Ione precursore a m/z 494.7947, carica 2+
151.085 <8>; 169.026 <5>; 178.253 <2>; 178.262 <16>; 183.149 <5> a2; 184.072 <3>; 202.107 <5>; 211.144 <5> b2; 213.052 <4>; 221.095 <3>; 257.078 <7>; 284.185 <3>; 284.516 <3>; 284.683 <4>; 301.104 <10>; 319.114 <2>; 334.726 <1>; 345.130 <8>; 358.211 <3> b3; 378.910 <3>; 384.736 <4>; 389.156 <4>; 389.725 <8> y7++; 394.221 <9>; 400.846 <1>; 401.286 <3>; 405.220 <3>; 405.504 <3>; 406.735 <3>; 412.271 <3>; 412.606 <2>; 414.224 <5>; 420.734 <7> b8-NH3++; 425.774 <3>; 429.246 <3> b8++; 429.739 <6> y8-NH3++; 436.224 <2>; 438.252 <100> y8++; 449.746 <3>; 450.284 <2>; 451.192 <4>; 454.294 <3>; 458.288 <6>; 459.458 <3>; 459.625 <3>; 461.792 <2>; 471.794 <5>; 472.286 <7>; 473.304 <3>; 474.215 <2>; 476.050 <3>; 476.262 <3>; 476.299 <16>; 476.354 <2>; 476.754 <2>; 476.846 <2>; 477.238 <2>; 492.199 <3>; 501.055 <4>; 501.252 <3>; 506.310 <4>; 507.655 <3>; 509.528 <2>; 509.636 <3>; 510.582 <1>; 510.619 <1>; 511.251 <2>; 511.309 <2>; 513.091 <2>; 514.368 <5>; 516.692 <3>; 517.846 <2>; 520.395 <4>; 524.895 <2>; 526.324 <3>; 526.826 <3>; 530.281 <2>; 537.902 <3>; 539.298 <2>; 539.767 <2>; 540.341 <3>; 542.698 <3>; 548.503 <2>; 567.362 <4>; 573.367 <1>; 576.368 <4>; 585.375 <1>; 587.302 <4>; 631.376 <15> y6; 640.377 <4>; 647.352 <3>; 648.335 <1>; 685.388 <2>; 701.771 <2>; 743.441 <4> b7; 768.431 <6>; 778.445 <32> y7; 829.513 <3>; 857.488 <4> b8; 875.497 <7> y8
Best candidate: LPFGKVTNL
Confidence: tentative, 60%
Next best: LPFGKVTNI [doubtful, 35%]
Neutral mass: 987.575 Da

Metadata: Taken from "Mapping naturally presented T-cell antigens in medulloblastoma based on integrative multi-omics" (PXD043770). organism=Homo sapiens. No enzymatic digestion preceded the measurement of these peptides. Run on Orbitrap Fusion Lumos, fragmented with CID.